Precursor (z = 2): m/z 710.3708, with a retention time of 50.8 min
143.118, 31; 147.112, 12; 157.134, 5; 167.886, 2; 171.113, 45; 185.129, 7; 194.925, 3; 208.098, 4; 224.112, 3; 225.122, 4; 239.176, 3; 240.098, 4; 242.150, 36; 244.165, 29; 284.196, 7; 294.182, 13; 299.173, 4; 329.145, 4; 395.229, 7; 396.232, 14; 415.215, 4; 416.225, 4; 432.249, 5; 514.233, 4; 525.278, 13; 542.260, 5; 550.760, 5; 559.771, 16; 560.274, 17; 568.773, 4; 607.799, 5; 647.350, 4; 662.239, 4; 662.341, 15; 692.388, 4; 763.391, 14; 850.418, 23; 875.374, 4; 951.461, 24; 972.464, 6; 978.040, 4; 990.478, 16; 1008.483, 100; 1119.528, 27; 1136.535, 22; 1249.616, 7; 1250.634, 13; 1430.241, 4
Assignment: AVLQGTSTTESTPK - 99%
Modifications: none; Precursor mass error: +1.2 ppm; Intensity explained: 76%; Bond coverage: 10 of 13; Source protein: Porin (Bd0574, Q6MQA4); Residues: 27-40; Observed mass: 1418.727 Da; Stretches of unproven order: A1-V2, T9-E10, S11-T12
Labelled peaks: y1 +K = 147.112 | y2 +P = 244.165 | y4 +ST = 432.249 | y6 +TE = 662.341 | y7 +T = 763.391 | y8 +S = 850.418 | y9 +T = 951.461 | y10 +G = 1008.483 | y11 +Q = 1136.535 | y11^2 = 568.773 | y12 +L = 1249.616 | b2 +AV = 171.113 | b3 +L = 284.196 | y4-NH3 = 415.215 | y10-H2O = 990.478 | y11-NH3 = 1119.528 | y11-H2O^2 = 559.771 | b4-NH3 = 395.229 | a2 = 143.118 | int. LQ = 242.150 | int. LQG = 299.173 | y11-H2O^2 iso1 = 560.274

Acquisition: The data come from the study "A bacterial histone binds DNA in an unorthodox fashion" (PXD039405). Recorded for this sample: organism: Bdellovibrio bacteriovorus; material: cells; extract: whole cell extract; method: Q Exactive, HCD, 120 min gradient. Enzyme: trypsin. MS2 fragmentation method: HCD.